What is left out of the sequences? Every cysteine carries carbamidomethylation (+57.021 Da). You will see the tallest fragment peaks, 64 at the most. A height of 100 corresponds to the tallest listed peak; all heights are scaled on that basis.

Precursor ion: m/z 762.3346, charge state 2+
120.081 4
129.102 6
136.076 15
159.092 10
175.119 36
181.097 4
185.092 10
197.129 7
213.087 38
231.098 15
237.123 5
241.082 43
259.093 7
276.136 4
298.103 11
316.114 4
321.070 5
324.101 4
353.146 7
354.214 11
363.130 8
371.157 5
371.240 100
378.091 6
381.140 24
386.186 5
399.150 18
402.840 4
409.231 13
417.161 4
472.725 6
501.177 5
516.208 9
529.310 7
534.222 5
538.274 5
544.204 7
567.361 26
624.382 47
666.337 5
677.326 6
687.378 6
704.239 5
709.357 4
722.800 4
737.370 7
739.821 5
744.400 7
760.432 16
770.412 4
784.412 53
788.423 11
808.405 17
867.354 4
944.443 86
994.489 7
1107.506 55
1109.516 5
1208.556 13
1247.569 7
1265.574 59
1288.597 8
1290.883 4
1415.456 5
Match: [+42.0106]-SEGTYCCGPVPVR - 99%
Modifications: acetylation on the N-terminus; Molecular formula: C63H98N18O22S2; Protein match: Protein-glutamine gamma-glutamyltransferase 2 (TGM2, P21980); Protein's organism: Homo sapiens; Stretches of unproven order: S1-E2, P9-V10, P11-V12
Peaks accounted for: 136.08 = immonium Y, 175.12 = y1, 197.13 = int(PV), 231.10 = a2, 241.08 = b2-H2O, 259.09 = b2, 298.10 = b3-H2O, 316.11 = b3, 321.07 = int(CC), 324.10 = int(YC), 354.21 = y3-NH3, 371.24 = y3, 378.09 = int(CCG), 399.15 = b4-H2O, 417.16 = b4, 472.73 = y8²⁺, 567.36 = y5, 624.38 = y6, 784.41 = y7, 944.44 = y8, 1107.51 = y9, 1208.56 = y10, 1247.57 = y11-H2O, 1265.57 = y11

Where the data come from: In terms of species, the sample is from Homo sapiens. Sample details: clinical group: histologically normal; time: adult; material: testis; extract: SDS-PAGE gel protein fractionation; method: gel fractionation, LTQ Orbitrap Elite; fraction: 09. Protease: trypsin. Fragmentation mode: HCD.